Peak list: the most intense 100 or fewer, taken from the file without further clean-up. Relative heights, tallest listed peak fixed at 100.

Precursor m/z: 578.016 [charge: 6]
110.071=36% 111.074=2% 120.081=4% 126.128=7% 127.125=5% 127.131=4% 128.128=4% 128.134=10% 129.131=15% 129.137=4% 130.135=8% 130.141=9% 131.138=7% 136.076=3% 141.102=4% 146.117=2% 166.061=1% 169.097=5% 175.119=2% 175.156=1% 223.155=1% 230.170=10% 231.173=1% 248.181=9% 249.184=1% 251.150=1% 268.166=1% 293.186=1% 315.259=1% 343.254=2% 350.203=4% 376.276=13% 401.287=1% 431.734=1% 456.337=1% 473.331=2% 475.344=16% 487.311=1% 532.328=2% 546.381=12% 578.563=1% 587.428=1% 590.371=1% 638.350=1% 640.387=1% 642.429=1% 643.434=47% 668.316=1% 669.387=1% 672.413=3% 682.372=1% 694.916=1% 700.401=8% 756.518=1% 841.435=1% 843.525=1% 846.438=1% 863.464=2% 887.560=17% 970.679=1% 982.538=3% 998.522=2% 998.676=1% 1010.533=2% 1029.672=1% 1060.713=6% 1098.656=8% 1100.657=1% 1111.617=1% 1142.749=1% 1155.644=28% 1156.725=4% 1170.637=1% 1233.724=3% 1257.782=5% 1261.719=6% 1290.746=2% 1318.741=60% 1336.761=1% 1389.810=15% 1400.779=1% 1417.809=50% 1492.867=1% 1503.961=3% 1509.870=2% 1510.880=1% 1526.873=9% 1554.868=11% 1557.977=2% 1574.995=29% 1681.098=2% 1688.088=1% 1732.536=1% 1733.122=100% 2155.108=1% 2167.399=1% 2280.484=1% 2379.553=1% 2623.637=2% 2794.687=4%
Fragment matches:
110.071 → H immonium
111.074 → H immonium iso1
126.128 → reporter
127.125 → reporter
127.131 → reporter
128.128 → reporter
128.134 → reporter
129.131 → reporter
129.137 → reporter
130.135 → reporter
130.141 → reporter
131.138 → reporter
175.119 → y1
230.170 → cleaved tag
231.173 → cleaved tag iso1
401.287 → y3
532.328 → y4
587.428 → b1
669.387 → y5
841.435 → y7
970.679 → a5
998.676 → b5
1681.098 → b9
2167.399 → b11
2280.484 → b12
2379.553 → b13
2794.687 → b17
Possible sequences:
#1 [+229.1629]-K[+229.1629]IANLLK[+229.1629]PDK[+229.1629]EIVQDGDHMIIR 0.90
Formula: C144[13C]16H272N36[15N]4O41S
Explained intensity: 20%
Bonds covered: 11 of 21

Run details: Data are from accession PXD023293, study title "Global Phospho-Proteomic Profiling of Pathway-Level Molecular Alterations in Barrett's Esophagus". Sample organism: Homo sapiens. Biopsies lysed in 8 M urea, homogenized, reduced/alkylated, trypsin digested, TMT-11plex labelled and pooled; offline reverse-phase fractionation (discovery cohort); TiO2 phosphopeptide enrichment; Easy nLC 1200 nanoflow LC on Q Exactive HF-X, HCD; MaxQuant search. Recorded for this sample: material: esophageal biopsy; multiplexed: Barrett's esophagus, paired adjacent normal and non-Barrett's control biopsies. The peptides result from digestion with trypsin. Acquisition was done on Q Exactive HF-X. Note that fragments of known charge are reported as if singly charged.